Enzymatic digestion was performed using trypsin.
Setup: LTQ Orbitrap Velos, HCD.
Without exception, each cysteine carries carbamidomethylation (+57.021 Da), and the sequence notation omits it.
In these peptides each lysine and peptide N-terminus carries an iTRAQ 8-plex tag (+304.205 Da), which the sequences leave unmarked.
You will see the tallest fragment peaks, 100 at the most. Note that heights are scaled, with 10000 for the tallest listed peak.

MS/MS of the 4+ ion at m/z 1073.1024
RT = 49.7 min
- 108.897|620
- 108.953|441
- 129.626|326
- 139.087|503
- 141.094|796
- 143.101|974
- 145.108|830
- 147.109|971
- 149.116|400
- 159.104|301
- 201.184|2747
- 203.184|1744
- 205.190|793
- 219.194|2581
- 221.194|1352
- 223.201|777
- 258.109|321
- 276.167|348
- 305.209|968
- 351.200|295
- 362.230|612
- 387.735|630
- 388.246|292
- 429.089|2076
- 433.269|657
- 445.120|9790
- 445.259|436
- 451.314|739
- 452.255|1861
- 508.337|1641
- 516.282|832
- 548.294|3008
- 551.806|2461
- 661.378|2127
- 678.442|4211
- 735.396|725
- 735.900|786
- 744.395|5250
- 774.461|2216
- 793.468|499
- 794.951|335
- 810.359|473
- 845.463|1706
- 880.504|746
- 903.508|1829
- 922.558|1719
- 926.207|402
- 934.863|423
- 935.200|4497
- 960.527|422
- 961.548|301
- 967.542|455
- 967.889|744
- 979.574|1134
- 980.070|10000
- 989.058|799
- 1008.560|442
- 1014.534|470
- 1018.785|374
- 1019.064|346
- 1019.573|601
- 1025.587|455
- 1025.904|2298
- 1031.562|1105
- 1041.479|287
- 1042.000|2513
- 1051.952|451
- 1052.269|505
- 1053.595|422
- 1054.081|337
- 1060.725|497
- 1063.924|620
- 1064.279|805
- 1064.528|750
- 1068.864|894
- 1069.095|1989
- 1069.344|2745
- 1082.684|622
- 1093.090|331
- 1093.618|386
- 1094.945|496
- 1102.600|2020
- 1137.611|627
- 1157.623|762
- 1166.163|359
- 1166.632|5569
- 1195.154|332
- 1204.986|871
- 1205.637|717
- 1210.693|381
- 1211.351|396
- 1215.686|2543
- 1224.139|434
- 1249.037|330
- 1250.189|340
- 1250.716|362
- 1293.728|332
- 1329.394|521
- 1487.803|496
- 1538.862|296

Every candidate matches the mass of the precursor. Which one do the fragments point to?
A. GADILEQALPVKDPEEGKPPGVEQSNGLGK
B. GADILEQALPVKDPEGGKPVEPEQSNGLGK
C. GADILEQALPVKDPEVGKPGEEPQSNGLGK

A fits best. Number of matched b and y ions: 24 for A, 22 for B and 21 for C.

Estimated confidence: very high
Fragment annotation: 258.109 (internal-EQ) | 305.209 (intact tag) | 351.200 (internal-PPGV) | 362.230 (b1) | 433.269 (b2) | 451.314 (y1) | 508.337 (y2) | 548.294 (b3) | 661.378 (b4) | 678.442 (y4) | 735.396 (y12-NH3^2+) | 735.900 (y12-NH3^2+ M+1) | 774.461 (b5) | 845.463 (internal-PEEGK) | 903.508 (b6) | 922.558 (b12^2+) | 935.200 (b18^3+) | 967.542 (b19^3+) | 967.889 (b19^3+ M+1) | 979.574 (y14-H2O^2+) | 980.070 (b13^2+) | 1014.534 (b7-NH3) | 1019.573 (b14-H2O^2+) | 1025.587 (y21^3+) | 1031.562 (b7) | 1051.952 (b22^3+) | 1052.269 (b22^3+ M+1) | 1068.864 (prec-NH3^4+) | 1093.090 (b15^2+) | 1094.945 (b23^3+) | 1102.600 (b8) | 1137.611 (b24^3+) | 1157.623 (b16^2+) | 1166.163 (y17^2+) | 1166.632 (b25^3+) | 1215.686 (b9)